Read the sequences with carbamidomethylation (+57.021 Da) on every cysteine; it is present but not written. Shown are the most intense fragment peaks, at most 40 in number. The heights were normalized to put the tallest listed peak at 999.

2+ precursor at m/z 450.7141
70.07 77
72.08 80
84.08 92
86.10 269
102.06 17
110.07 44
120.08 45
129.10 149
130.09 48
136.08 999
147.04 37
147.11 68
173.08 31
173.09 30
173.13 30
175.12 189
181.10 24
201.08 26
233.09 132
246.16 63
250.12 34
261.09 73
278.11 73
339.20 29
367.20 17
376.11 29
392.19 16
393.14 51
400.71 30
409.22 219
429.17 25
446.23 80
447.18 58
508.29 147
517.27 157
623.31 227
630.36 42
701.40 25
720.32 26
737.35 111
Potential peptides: {"YNDVYAR": "99%"}
Molecular formula: C40H57N11O13
Theoretical neutral mass: 899.4137 Da
Mass error: -0.1 ppm
Backbone bonds with an ion: 6 of 6
Protein match: COP9 signalosome complex subunit 3 (100121410, A0A7M7GA42)
Protein positions: 284-290
Measured neutral mass: 899.414 Da
Residues whose order the peaks leave open: none
Ion assignments: 175.12 y1, 246.16 y2, 409.22 y3, 508.29 y4, 623.31 y5, 737.35 y6, 278.11 b2, 393.14 b3, 392.19 y3-NH3, 261.09 b2-NH3, 376.11 b3-NH3, 250.12 a2, 72.08 V immonium, 136.08 Y immonium

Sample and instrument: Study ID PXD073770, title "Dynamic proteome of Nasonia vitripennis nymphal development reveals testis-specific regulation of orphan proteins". The material is from Nasonia vitripennis. Protease: trypsin. For these measurements the instrument was Q Exactive HF.